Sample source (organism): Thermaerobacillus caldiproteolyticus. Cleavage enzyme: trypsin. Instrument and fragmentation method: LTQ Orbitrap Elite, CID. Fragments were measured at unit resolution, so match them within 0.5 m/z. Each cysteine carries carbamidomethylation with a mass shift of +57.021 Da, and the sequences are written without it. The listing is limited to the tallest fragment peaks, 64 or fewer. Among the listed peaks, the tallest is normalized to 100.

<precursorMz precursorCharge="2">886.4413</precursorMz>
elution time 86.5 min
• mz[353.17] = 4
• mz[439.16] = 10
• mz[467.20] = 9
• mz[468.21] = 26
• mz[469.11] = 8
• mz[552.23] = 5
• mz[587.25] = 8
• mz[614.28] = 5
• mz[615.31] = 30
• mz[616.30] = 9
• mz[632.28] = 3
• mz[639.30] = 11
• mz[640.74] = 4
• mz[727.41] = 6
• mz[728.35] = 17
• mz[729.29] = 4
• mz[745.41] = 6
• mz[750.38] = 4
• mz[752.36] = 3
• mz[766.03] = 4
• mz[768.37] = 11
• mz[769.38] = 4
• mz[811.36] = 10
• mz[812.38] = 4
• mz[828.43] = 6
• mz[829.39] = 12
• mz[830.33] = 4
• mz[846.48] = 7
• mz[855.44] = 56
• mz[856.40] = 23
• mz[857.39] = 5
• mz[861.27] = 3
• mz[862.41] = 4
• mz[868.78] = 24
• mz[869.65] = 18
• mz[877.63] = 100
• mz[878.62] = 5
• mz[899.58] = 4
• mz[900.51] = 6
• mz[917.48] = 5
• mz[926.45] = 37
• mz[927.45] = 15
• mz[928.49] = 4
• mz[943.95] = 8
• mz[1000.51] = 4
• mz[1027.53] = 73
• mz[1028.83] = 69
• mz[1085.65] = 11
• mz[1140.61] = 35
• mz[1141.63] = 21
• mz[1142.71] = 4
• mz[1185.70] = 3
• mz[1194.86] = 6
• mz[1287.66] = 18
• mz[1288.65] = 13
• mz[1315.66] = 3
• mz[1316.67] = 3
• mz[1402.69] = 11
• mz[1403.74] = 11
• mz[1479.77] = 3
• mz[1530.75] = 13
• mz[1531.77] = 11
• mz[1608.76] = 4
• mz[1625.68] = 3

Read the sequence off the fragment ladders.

In neutral form, the 2+ precursor at m/z 886.4413 has a mass of 1770.868 Da.

In the y series, reading runs from the C-terminus and begins at water plus a proton (19.018):
y(n) 439.16: +420.14 = a gap, not read here
y(n) 552.23: +113.07 = L/I
y(n) 639.30: +87.07 = S
y(n) 768.37: +129.07 = E
y(n) 855.44: +87.07 = S
y(n) 926.45: +71.01 = A
y(n) 1027.53: +101.08 = T
y(n) 1140.61: +113.08 = L/I
y(n) 1287.66: +147.05 = F
y(n) 1402.69: +115.03 = D
y(n) 1530.75: +128.06 = K/Q
Last y ion to MH+: 241.13 = a gap, perhaps K/Q + L/I

With a proton (1.007) as the starting point, the b ladder from the N-terminus reads:
b(n) 632.28: +631.27 = a gap, not read here
b(n) 745.41: +113.13 = L/I
b(n) 846.48: +101.07 = T
b(n) 917.48: +71.00 = A

Combined: <gap 241.13>(K/Q)DFLTASESL<gap 420.14>. These steps give only the mass of each gap. Any L could be I.

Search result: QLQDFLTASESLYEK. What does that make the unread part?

241.13: QL, 241.143 by calculation
420.14: YEK, 420.201 by calculation
Its calculated mass is 1770.868 Da, and the precursor gives 1770.868.

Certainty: 99%
Fragment annotation:
  439.16 y3 +YEK
  552.23 y4 +L
  639.30 y5 +S
  768.37 y6 +E
  855.44 y7 +S
  926.45 y8 +A
  1027.53 y9 +T
  1140.61 y10 +L
  1287.66 y11 +F
  1402.69 y12 +D
  1530.75 y13 +Q
  766.03 y13++
  632.28 b5
  745.41 b6 +L
  846.48 b7 +T
  917.48 b8 +A
  750.38 y6-H2O
  353.17 b3-NH3
  467.20 b4-H2O
  468.21 b4-NH3
  614.28 b5-H2O
  615.31 b5-NH3
  727.41 b6-H2O
  728.35 b6-NH3
  828.43 b7-H2O
  829.39 b7-NH3
  899.58 b8-H2O
  900.51 b8-NH3
  1315.66 b12-H2O
  1479.77 b13-NH3
  1608.76 b14-NH3
  877.63 prec-H2O++
  469.11 b4-NH3 isotope
  616.30 b5-NH3 isotope
  729.29 b6-NH3 isotope
  769.38 y6 isotope
  830.33 b7-NH3 isotope
  856.40 y7 isotope
  927.45 y8 isotope
  1141.63 y10 isotope
  1288.65 y11 isotope
  1403.74 y12 isotope
  1531.77 y13 isotope